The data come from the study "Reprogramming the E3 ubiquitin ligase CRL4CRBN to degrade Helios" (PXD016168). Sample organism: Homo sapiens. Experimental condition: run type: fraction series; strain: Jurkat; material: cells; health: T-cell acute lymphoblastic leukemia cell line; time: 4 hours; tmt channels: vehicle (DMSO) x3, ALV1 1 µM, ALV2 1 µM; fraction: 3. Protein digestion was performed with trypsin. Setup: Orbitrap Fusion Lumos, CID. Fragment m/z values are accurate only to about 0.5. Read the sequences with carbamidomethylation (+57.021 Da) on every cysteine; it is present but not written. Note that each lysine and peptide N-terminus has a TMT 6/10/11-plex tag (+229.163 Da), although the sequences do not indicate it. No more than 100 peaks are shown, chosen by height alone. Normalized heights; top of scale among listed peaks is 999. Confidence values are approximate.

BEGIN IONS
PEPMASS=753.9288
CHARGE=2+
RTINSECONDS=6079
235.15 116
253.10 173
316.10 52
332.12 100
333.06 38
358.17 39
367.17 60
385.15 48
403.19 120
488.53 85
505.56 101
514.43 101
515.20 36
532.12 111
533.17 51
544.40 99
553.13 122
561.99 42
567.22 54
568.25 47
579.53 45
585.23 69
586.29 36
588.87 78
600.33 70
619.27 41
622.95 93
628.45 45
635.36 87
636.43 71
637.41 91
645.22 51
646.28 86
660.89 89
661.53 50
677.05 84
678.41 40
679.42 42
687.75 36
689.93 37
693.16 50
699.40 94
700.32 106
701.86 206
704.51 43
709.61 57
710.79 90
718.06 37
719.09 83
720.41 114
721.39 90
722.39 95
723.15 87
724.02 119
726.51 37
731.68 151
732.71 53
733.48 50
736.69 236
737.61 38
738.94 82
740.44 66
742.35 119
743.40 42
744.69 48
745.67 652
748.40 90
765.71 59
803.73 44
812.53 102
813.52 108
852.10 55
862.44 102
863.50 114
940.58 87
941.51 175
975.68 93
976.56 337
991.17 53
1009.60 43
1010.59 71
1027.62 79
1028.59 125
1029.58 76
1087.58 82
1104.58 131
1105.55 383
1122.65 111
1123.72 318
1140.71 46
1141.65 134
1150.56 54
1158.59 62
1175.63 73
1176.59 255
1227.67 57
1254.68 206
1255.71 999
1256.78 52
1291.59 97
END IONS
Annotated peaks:
mz,ion
235.15,y2-H2O
253.10,y2
358.17,b1
367.17,y3
567.22,y5
600.33,b3
678.41,y6-NH3
699.40,b4
812.53,b5
940.58,b6
1009.60,b7-H2O
1010.59,b7-NH3
1027.62,b7
1122.65,b8-H2O
1123.72,b8-NH3
1140.71,b8
1254.68,b9
Shortlist:
1) QLEVLQSINPH [firm]
Theoretical neutral mass: 1505.8405 Da
Backbone bonds with an ion: 8 of 10
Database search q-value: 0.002
Source protein: G2/mitotic-specific cyclin-B2 (CCNB2, O95067)
Location: 144-154
Organism: Homo sapiens
Cleavage: one end was not made by the enzyme